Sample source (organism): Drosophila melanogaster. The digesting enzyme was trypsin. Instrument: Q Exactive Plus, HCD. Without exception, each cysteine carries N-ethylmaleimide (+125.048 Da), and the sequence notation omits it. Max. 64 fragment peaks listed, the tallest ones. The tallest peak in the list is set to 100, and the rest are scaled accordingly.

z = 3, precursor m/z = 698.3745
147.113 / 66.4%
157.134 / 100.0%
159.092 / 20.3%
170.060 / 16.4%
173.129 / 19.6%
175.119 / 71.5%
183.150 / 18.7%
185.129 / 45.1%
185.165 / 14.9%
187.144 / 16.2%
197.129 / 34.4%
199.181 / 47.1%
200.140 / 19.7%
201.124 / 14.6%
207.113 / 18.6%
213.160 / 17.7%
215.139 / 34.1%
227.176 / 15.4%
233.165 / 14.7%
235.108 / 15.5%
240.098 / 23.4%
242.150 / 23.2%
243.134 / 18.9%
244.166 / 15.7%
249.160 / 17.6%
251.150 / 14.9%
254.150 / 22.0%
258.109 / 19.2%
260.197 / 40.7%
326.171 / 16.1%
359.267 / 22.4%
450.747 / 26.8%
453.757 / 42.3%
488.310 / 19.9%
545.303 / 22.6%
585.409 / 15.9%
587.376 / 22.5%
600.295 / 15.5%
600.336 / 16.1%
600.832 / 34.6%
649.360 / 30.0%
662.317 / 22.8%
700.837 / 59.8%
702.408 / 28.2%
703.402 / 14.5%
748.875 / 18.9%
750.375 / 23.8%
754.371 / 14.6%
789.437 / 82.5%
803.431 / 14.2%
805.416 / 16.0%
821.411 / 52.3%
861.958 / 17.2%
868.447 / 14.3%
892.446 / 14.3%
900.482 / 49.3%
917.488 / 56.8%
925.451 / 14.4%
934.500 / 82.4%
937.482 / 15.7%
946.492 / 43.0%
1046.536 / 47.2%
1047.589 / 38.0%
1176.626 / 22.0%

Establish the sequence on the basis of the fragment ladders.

Taking the precursor at m/z 698.3745 with its charge of 3+, we get a neutral mass of 2092.102 Da.

The y ladder begins at 19.018 (water plus a proton) and is read from the C-terminus:
y1 147.113: +128.095 = K
y2 260.197: +113.084 = L/I
y3 359.267: +99.070 = V
y4 488.310: +129.043 = E
y5 587.376: +99.066 = V
y6 702.408: +115.032 = D
y7 789.437: +87.029 = S
y8 917.488: +128.051 = Q
y9 1046.536: +129.048 = E
From the last y ion to the intact peptide (MH+): 1046.57 = a stretch of undetermined residues

b series read N-terminus first; origin at a proton (1.007):
b2 185.129: +184.122 = a gap (could be A + L/I, in either order)
b(n) 821.411: +636.282 = a stretch of undetermined residues
b(n) 934.500: +113.089 = L/I
b(n) 1047.589: +113.089 = L/I
b(n) 1176.626: +129.037 = E

Combined: (184.122 Da)(636.282 Da)LLEQSDVEVLK. These steps give only the mass of each gap. Any L could be I.

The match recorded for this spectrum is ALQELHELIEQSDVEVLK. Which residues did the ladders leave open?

184.122 = AL (calculated 184.121)
636.282 = QELHE (calculated 636.287)
Peptide mass: 2092.105 Da (calculated).

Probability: 0.99
Fragment matches:
| m/z | ion |
|---|---|
| 157.134 | a2 |
| 789.437 | y7 |
| 934.500 | b8 |
| 147.113 | y1 |
| 917.488 | y8 |
| 821.411 | b7 |
| 1046.536 | y9 |
| 199.181 | internal-LI-CO |
| 185.129 | b2 |
| 946.492 | y16-NH3^2 |
| 260.197 | y2 |
| 1047.589 | b9 |
| 215.139 | internal-EL-CO |
| 702.408 | y6 |
| 240.098 | internal-QE-H2O |
| 242.150 | internal-LQ |
| 587.376 | y5 |
| 359.267 | y3 |
| 1176.626 | b10 |
| 488.310 | y4 |
| 258.109 | internal-QE |
| 243.134 | internal-EL |
| 213.160 | internal-VL |
| 227.176 | internal-LI |
| 185.165 | internal-VL-CO |
| 251.150 | internal-LH |